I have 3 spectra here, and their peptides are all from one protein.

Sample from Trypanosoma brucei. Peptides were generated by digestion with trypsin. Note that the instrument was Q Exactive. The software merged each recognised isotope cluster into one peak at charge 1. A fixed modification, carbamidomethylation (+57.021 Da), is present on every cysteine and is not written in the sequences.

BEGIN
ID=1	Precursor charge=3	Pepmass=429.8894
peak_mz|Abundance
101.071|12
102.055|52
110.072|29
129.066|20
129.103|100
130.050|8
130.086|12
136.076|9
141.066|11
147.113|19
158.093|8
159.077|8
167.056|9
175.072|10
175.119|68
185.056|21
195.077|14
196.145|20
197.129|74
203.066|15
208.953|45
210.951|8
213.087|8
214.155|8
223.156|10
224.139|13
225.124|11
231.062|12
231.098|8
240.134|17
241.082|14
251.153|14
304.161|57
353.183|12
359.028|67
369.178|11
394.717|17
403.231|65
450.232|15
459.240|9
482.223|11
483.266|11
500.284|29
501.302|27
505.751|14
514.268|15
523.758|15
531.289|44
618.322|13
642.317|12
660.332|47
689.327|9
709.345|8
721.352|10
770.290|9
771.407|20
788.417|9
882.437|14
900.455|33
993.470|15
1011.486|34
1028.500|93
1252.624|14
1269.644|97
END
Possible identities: {"QLEEKEQVER": 0.99}
Marked peaks: 101.071 a1, 102.055 Imm-E, 158.093 y1-NH3, 175.119 y1, 214.155 a2, 224.139 b2-H2O, 225.124 b2-NH3, 304.161 y2, 353.183 b3-H2O, 394.717 y6^2, 403.231 y3, 450.232 y7-H2O^2, 459.240 y7^2, 482.223 b4-H2O, 514.268 y4-NH3, 523.758 y8^2, 531.289 y4, 642.317 y5-H2O, 660.332 y5, 771.407 y6-NH3, 1028.500 y8-H2O

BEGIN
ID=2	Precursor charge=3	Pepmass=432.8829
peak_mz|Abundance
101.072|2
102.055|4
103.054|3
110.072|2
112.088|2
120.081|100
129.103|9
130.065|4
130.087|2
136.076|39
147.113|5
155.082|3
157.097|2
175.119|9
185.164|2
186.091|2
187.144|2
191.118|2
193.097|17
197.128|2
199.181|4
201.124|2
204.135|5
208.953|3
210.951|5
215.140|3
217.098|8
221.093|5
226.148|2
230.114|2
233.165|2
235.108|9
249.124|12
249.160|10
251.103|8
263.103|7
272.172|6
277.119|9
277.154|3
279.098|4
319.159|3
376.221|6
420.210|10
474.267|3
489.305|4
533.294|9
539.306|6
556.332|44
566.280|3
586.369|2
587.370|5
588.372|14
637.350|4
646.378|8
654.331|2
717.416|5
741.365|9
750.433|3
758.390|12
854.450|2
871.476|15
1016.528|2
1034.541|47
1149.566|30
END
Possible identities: {"FDYLSDQRPR": 0.99}
Marked peaks: 101.072 Imm-Q, 112.088 Imm-R-NH3, 120.081 Imm-F, 136.076 Imm-Y, 175.119 y1, 201.124 LS internal, 235.108 a2, 249.160 YL-CO internal, 251.103 DY-CO internal, 263.103 b2, 272.172 y2, 277.154 YL internal, 279.098 DY internal, 539.306 y4-NH3, 556.332 y4, 566.280 y9-H2O^2, 654.331 y5-NH3, 741.365 y6-NH3, 758.390 y6, 854.450 y7-NH3, 871.476 y7, 1016.528 y8-H2O, 1034.541 y8, 1149.566 y9

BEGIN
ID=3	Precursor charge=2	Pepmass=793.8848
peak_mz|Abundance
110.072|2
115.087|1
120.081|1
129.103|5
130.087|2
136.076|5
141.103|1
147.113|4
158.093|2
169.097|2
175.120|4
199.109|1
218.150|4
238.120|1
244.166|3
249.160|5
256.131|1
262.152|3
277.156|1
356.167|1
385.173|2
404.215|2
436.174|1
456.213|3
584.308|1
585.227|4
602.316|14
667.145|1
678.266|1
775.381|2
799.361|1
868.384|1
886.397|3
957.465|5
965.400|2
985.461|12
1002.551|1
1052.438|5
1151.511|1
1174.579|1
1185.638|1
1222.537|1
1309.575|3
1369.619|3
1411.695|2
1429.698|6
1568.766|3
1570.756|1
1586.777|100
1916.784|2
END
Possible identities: {"(-17.03)-QRDSDTLSVPTGEAK": 0.99}
Marked peaks: 129.103 y1-H2O, 130.087 y1-NH3, 147.113 y1, 218.150 y2, 238.120 PTG-H2O internal, 256.131 PTG internal, 385.173 PTGE internal, 404.215 y4, 456.213 PTGEA internal, 584.308 y6-H2O, 585.227 b5, 602.316 y6, 799.361 b7, 868.384 b8-H2O, 886.397 b8, 957.465 a9, 985.461 b9, 1002.551 y10, 1369.619 b13, 1586.777 prec

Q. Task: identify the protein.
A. Flagellar attachment zone protein 1 conserved domain-containing protein (TB927.1.4310, Q4GYE7).